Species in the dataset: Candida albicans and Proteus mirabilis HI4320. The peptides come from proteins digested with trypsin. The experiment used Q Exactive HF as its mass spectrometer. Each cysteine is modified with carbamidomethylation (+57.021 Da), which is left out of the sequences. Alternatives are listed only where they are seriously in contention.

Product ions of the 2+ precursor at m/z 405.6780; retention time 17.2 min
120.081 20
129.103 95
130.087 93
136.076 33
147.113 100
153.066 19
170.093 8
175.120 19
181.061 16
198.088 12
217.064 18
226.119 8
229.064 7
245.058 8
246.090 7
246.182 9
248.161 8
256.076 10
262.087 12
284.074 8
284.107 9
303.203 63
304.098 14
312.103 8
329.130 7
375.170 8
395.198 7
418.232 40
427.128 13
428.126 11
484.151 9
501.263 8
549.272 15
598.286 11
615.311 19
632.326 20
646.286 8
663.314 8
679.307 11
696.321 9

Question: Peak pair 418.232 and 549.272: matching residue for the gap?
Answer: The observed gap, 131.040, agrees with the residue mass of methionine (M), 131.040.

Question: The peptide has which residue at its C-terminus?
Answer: Lysine, symbol K.

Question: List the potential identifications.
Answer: M[Oxidation]NMDGVK, almost certain

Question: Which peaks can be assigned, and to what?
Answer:
y1-H2O 129.10
y1-NH3 130.09
y1 147.11
b2-CH4SO 198.09
b2-NH3 245.06
int(NM) 246.09
y2 246.18
b2 262.09
y3 303.20
int(MDG) 304.10
b3-CH4SO 329.13
y4 418.23
y5 549.27
y6-NH3 646.29
y6 663.31

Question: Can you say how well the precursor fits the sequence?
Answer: Using the theoretical m/z of 405.6779, one obtains an error of +0.4 ppm.

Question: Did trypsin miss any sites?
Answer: It has none.

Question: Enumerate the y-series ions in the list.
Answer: y1, y2, y3, y4, y5 and y6.